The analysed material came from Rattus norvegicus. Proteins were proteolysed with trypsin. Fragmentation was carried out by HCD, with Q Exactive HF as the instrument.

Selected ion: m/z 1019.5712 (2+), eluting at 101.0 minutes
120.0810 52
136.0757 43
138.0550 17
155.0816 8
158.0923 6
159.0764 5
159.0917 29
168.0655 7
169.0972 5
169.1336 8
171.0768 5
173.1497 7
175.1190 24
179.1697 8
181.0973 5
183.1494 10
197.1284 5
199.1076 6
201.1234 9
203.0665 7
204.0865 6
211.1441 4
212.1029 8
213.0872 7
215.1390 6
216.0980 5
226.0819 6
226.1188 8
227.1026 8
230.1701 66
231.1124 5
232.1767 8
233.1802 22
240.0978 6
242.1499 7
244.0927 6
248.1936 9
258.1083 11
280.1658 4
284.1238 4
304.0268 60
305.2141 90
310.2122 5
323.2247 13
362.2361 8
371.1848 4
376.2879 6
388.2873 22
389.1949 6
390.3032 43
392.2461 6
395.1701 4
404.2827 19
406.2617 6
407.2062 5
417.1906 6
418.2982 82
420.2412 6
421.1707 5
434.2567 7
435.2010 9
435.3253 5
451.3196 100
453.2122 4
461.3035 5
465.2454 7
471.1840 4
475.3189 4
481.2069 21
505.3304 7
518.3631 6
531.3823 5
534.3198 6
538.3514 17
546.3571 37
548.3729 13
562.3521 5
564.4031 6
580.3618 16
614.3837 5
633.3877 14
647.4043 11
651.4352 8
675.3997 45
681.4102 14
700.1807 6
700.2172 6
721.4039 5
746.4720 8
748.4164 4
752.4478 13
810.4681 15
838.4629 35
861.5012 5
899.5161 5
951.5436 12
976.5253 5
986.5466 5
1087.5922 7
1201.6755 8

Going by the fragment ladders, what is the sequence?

The uncharged mass of the precursor at m/z 1019.5712 (2+) is 2037.128 Da.

y ions in order from the C-terminus, measured from water plus a proton (19.018):
y1 451.3196: +432.3018 = K(+304.21)
y2 580.3618: +129.0422 = E
y3 681.4102: +101.0484 = T
y4 752.4478: +71.0376 = A
y5 899.5161: +147.0683 = F
y6 986.5466: +87.0305 = S
y7 1087.5922: +101.0456 = T
Remainder from the last y ion to MH+: 950.54 = residues left unassigned

The b series is read from the N-terminus and starts from a proton (1.007):
b1 418.2982: +417.2909 = L/I with the terminal +304.21
b2 546.3571: +128.0589 = Q
b3 675.3997: +129.0426 = E
b4 838.4629: +163.0632 = Y
b5 951.5436: +113.0807 = L/I

Calculated mass 2037.128 Da; matched peptide [+304.2071]-LQEYITSFATEK[+304.2071]. Note that the steps do not separate L from I.

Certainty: firm
Explained peaks: y1 +K[+304.2071] (451.3196), y2 +E (580.3618), y3 +T (681.4102), y4 +A (752.4478), y5 +F (899.5161), y6 +S (986.5466), y7 +T (1087.5922), b1 +[+304.2071]-L (418.2982), b2 +Q (546.3571), b3 +E (675.3997), b4 +Y (838.4629), b5 +I (951.5436), y2-H2O (562.3521), a1 (390.3032), a2 (518.3631), a3 (647.4043), a4 (810.4681), internal QEY (421.1707), imm F (120.0810), imm Y (136.0757), intact tag (305.2141)